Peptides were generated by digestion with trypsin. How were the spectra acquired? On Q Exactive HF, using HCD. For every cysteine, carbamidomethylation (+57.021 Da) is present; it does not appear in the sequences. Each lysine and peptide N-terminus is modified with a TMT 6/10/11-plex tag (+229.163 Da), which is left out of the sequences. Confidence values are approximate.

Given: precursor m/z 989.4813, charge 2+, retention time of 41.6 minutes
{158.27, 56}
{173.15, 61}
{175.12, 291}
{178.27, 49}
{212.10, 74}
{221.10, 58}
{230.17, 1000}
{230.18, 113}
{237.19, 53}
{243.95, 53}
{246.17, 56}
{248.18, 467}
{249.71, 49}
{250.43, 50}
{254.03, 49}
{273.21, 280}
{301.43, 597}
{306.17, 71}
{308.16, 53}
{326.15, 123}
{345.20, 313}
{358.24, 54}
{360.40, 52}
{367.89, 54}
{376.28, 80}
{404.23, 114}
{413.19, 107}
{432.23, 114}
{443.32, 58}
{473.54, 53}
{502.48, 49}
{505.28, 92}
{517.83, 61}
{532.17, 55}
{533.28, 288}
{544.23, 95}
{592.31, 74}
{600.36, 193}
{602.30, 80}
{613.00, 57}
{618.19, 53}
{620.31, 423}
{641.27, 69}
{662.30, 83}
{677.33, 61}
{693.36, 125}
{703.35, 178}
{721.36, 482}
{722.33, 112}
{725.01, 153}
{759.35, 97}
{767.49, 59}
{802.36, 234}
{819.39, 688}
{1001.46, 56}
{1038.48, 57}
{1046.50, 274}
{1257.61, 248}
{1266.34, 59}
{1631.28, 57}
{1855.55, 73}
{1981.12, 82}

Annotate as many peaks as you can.
175.12 = y1; 722.33 = y6; 819.39 = y7; 1257.61 = y11; 345.20 = b1; 432.23 = b2; 533.28 = b3; 620.31 = b4; 721.36 = b5; 1046.50 = b8; 802.36 = y7-NH3; 602.30 = b4-H2O; 703.35 = b5-H2O; 404.23 = a2; 505.28 = a3; 592.31 = a4; 693.36 = a5; 212.10 = PN internal; 326.15 = PNN internal; 413.19 = PPSM internal; 544.23 = PPSMM internal; 230.17 = intact tag

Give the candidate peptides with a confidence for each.
* DSTSTPNNLPPSMMTR (confidence 99%)

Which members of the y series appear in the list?
y1, y6, y7 and y11.